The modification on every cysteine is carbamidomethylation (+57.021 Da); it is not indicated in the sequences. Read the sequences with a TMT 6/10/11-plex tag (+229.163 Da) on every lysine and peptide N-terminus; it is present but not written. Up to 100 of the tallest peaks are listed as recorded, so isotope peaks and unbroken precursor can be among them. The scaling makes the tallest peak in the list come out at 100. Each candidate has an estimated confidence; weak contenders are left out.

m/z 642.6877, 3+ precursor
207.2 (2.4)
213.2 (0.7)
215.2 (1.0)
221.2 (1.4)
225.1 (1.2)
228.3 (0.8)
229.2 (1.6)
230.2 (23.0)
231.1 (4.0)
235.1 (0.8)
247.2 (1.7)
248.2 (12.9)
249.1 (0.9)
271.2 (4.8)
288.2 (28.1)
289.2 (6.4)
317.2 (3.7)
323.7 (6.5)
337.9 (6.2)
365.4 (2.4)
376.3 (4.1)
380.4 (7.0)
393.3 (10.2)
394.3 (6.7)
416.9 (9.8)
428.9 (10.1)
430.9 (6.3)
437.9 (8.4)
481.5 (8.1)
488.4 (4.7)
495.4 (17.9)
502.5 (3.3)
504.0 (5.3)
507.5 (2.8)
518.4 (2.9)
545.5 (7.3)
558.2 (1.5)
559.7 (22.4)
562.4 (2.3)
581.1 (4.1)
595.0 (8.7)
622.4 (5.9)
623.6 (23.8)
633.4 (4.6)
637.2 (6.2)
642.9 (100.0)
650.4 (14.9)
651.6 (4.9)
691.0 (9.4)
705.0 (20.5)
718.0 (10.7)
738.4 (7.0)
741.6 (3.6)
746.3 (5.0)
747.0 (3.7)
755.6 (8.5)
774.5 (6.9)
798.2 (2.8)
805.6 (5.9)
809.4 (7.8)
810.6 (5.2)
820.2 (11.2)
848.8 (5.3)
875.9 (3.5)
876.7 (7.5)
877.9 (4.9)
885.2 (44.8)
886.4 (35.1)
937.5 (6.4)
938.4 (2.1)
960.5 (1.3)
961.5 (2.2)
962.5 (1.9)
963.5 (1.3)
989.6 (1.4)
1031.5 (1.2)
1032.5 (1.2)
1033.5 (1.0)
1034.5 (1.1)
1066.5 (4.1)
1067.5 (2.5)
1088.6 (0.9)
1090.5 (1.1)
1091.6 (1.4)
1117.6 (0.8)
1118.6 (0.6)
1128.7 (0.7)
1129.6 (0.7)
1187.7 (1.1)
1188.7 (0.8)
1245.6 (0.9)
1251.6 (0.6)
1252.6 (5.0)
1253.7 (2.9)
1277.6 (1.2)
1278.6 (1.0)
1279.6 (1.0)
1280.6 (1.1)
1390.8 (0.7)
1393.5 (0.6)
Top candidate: SKWEQAGYTELR
Estimated probability: 0.99
Mass error: +0.0 ppm
Share of listed intensity explained: 33%
Peak annotations:
271.2,y2-NH3
288.2,y2
317.2,b1
337.9,b2++
430.9,b3++
495.4,b4++
518.4,y4
559.7,b5++
595.0,b6++
623.6,b7++
705.0,b8++
738.4,y6
755.6,b9++
805.6,y11++
809.4,y7
810.6,y7 iso1
820.2,b10++
876.7,b11++
937.5,y8
938.4,y8 iso1
989.6,b4
1066.5,y9
1067.5,y9 iso1
1117.6,b5
1118.6,b5 iso1
1245.6,b7
1252.6,y10
1253.7,y10 iso1

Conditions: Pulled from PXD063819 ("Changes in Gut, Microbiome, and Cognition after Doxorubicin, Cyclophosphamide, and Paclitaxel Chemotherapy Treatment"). Source organism: Mus musculus. Proteins were digested with trypsin. What were the spectra measured on? Orbitrap Eclipse. Fragments were measured at unit resolution, so match them within 0.5 m/z.